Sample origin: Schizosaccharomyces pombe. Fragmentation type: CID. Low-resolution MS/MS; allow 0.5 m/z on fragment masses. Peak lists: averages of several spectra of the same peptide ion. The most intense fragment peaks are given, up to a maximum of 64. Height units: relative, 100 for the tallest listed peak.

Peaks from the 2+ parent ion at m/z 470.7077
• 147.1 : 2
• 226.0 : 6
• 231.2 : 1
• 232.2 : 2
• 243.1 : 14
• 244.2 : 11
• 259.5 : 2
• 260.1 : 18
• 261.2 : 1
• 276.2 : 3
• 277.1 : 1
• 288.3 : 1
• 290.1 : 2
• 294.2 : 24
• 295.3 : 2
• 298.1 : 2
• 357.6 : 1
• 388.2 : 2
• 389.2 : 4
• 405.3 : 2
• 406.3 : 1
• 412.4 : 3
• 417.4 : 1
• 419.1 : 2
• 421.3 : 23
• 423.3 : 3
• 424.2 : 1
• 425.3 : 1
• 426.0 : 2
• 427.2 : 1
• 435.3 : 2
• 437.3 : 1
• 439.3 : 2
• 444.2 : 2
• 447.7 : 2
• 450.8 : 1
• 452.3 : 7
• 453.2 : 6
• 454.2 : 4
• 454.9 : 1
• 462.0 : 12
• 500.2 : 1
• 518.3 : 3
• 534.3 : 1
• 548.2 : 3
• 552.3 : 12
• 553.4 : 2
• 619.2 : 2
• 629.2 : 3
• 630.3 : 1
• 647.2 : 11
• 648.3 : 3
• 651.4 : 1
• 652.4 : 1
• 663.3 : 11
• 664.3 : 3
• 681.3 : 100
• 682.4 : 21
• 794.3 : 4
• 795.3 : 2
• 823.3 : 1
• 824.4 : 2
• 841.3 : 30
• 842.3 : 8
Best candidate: VC[Carbamidomethyl]EEEFK
Conf.: 0.99
Formula: C40H61N9O15S | Intensity explained: 79% | Bond coverage: 6 of 6 | Source protein: Probable serine hydroxymethyltransferase, cytosolic (SPAC24C9.12c, O13972) | Protein positions: 322-328 | Protein's organism: Schizosaccharomyces pombe
Assignments: [(232.2, "a2"), (243.1, "b2-NH3"), (260.1, "b2"), (276.2, "y2-H2O"), (294.2, "y2"), (389.2, "b3"), (405.3, "y3-H2O"), (421.3, "y6 2+"), (423.3, "y3"), (424.2, "y3 isotope"), (462.0, "p-H2O 2+"), (518.3, "b4"), (552.3, "y4"), (553.4, "y4 isotope"), (619.2, "a5"), (629.2, "b5-H2O"), (630.3, "b5-H2O isotope"), (647.2, "b5"), (648.3, "b5 isotope"), (663.3, "y5-H2O"), (681.3, "y5"), (682.4, "y5 isotope"), (794.3, "b6"), (795.3, "b6 isotope"), (824.4, "y6-NH3"), (841.3, "y6"), (842.3, "y6 isotope")]